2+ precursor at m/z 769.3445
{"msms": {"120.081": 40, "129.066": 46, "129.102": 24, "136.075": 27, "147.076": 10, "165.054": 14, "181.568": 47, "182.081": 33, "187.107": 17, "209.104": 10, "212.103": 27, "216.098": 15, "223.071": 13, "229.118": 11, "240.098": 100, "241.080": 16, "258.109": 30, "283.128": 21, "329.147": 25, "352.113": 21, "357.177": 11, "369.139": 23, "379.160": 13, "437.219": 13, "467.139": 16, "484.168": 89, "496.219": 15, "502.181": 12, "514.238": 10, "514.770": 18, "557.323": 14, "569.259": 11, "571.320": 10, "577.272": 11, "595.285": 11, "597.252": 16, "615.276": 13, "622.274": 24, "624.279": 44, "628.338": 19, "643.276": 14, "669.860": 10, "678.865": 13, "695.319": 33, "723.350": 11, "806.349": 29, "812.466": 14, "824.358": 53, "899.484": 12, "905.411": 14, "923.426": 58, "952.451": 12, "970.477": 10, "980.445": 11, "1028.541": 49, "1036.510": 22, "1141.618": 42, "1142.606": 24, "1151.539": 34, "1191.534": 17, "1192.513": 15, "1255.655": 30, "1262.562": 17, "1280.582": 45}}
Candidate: EQEDLVEAHGTFY
Certainty: high, 99%
Theoretical neutral mass: 1536.6733 Da
Precursor error: +0.8 ppm
Bonds covered: 9 of 12
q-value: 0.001
From protein: NAD-dependent protein deacetylase sirtuin-2 (SIRT2, Q8IXJ6)
Protein positions: 179-191
Organism: Homo sapiens
Neutral mass: 1536.674 Da
What each peak is: 120.081 F immonium; 136.075 Y immonium; 182.081 y1; 209.104 internal-AH; 229.118 internal-DL; 240.098 b2-18; 241.080 b2-17; 258.109 b2; 329.147 y2; 369.139 b3-18; 484.168 b4-18; 502.181 b4; 597.252 b5-18; 624.279 y5; 695.319 y6; 806.349 y7-18; 824.358 y7; 905.411 y8-18; 923.426 y8; 1036.510 y9; 1151.539 y10; 1191.534 b11-18; 1192.513 b11-17; 1262.562 y11-18; 1280.582 y11

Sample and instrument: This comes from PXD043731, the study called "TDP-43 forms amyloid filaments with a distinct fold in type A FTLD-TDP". The sample under study is from Homo sapiens. The study determines cryo-EM structures of assembled TDP-43 filaments from prefrontal cortex of individuals with type A FTLD-TDP. Mass spectrometry of the sarkosyl-insoluble, pronase-treated filament fraction was used to identify post-translational modifications of assembled TDP-43. The two runs are STAGE-tip fractions of chymotryptic digests; there is no control group. Proteins were digested with chymotrypsin. Instrument = Orbitrap Eclipse; fragmentation = HCD.